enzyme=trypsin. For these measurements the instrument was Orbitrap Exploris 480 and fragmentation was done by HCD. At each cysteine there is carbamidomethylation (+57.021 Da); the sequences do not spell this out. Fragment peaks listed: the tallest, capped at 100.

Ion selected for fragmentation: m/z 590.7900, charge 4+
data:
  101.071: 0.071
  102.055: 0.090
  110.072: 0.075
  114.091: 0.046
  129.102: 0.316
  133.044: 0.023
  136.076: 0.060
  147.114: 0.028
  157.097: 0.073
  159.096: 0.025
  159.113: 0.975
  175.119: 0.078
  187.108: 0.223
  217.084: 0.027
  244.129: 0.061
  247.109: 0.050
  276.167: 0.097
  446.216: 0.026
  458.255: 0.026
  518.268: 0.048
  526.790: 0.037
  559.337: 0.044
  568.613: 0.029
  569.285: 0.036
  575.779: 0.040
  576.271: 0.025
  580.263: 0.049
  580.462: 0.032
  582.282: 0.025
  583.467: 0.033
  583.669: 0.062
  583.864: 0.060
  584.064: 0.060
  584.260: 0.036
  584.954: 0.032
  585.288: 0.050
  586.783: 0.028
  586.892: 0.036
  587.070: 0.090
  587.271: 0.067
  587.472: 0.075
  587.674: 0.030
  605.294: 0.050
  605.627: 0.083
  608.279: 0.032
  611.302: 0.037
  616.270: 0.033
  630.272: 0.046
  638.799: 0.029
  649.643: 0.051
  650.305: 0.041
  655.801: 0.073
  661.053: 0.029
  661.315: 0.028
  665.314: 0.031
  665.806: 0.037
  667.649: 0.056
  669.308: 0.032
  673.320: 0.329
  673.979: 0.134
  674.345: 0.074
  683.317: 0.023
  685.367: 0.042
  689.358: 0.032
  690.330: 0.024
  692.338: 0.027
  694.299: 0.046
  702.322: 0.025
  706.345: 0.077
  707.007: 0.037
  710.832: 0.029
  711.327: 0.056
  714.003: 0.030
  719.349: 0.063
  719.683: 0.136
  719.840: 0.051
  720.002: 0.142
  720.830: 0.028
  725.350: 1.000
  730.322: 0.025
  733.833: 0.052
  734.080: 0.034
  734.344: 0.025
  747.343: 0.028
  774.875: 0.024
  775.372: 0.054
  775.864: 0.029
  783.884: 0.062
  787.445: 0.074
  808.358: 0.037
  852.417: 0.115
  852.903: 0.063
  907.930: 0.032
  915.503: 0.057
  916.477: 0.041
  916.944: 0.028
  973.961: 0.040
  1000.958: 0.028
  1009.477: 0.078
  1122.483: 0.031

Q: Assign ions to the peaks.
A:
175.119: y1 +R
559.337: y4 +QQK
787.445: y6 +LD
915.503: y7 +Q
458.255: y7++
526.790: y8++ +H
783.884: y12++
852.417: y13++ +H
568.613: y13+++
611.302: y14+++ +Q
973.961: y15++ +D
649.643: y15+++
1009.477: y16++ +A
673.320: y16+++
706.345: y17+++ +V
725.350: y18+++ +G
187.108: b2 +SV
244.129: b3 +G
518.268: y8-NH3++
774.875: y12-H2O++
775.372: y12-NH3++
907.930: y14-NH3++
1000.958: y16-NH3++
159.113: a2
129.102: internal-VG-CO
157.097: internal-VG
101.071: immonium Q
102.055: immonium E
110.072: immonium H

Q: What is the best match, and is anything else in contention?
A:
#1 SVGVADQHQQEEHQLDQQKR - confident, 99%

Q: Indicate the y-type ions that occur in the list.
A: y1, y4, y6, y7, y8, y12, y13, y14, y15, y16, y17 and y18.

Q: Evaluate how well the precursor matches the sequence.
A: Calculation gives m/z 590.7889, hence an error of +1.9 ppm.